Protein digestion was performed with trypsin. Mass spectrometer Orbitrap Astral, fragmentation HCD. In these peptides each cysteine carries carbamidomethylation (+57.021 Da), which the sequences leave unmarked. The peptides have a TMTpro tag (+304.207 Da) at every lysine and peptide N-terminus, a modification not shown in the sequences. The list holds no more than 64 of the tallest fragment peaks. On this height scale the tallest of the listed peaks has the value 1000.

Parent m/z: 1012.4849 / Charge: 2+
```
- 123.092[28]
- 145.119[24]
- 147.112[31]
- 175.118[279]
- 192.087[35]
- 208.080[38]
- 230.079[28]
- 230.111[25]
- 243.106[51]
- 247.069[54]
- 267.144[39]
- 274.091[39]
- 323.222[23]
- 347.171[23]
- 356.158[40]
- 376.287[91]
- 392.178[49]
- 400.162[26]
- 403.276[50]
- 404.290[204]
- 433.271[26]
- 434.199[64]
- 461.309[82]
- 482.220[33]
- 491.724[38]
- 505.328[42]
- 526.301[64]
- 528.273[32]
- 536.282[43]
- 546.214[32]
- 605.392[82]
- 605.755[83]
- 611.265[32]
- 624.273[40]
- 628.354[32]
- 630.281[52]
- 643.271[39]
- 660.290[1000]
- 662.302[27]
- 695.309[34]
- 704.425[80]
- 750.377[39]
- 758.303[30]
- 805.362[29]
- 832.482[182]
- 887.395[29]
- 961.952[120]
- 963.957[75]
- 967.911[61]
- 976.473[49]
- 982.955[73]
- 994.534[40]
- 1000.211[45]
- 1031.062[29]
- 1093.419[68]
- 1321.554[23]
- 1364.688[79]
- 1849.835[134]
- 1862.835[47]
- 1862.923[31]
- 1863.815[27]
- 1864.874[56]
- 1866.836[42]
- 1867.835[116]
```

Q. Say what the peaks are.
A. [(175.118, "y1 +R"), (347.171, "y3 +GD"), (434.199, "y4 +S"), (660.290, "y6 +PE"), (1093.419, "y10"), (404.290, "b1 +V"), (505.328, "b2 +T"), (704.425, "b4 +QA"), (832.482, "b5 +Q"), (1364.688, "b10"), (1849.835, "b15"), (546.214, "y5-NH3"), (643.271, "y6-NH3"), (758.303, "y7-NH3"), (376.287, "a1"), (605.392, "a3"), (230.111, "int(TQ)")]

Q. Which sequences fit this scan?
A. VTQAQVCGTDPESGDR
Match probability: 0.99
Competing matches: -

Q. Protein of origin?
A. Syntaphilin (SNPH, O15079), residues 332 to 347.